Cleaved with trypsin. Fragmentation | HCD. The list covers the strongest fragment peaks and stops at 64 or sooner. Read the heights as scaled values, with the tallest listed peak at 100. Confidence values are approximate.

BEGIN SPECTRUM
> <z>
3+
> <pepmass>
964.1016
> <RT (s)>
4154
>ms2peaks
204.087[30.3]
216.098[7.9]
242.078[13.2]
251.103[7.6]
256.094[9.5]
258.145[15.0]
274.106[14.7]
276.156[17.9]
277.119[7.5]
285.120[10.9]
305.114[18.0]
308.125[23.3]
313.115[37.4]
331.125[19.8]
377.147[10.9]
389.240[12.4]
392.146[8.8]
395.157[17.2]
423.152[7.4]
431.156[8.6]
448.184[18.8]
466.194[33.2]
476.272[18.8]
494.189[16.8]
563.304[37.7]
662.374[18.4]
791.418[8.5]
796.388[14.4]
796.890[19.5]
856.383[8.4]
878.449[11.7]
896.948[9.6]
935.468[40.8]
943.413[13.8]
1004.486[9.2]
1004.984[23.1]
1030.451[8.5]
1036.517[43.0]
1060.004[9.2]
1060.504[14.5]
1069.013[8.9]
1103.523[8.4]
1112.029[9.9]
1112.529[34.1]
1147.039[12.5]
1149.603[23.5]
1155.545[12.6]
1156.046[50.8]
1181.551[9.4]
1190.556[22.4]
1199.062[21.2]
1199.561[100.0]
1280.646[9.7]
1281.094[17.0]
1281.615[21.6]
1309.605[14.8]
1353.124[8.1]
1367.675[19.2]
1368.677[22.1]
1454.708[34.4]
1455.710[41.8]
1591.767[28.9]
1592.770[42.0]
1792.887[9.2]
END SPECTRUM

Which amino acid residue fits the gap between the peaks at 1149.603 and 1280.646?
The gap amounts to 131.043; the matching residue is methionine (M) at residue mass 131.040.

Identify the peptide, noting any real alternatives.
#1 ADSGYSSSQSESIHSSMLTGSEVSSLEK, probability 99%

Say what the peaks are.
mz,ion
276.156,y2
389.240,y3
476.272,y4
563.304,y5
662.374,y6
791.418,y7
878.449,y8
935.468,y9
1036.517,y10
1149.603,y11
1280.646,y12
1367.675,y13
1454.708,y14
1591.767,y15
796.388,y15^2
1004.486,y19^2
1112.029,y21^2
1155.545,y22^2
1199.062,y23^2
274.106,b3
331.125,b4
494.189,b5
258.145,y2-H2O
1060.004,y20-NH3^2
1103.523,y21-NH3^2
1147.039,y22-NH3^2
1190.556,y23-NH3^2
256.094,b3-H2O
313.115,b4-H2O
466.194,a5
216.098,int. SQ
251.103,int. YS
308.125,int. SGY
395.157,int. SGYS
423.152,int. DSGY
796.890,y15^2+i
1060.504,y20-NH3^2+i
1368.677,y13+i
1455.710,y14+i
1592.770,y15+i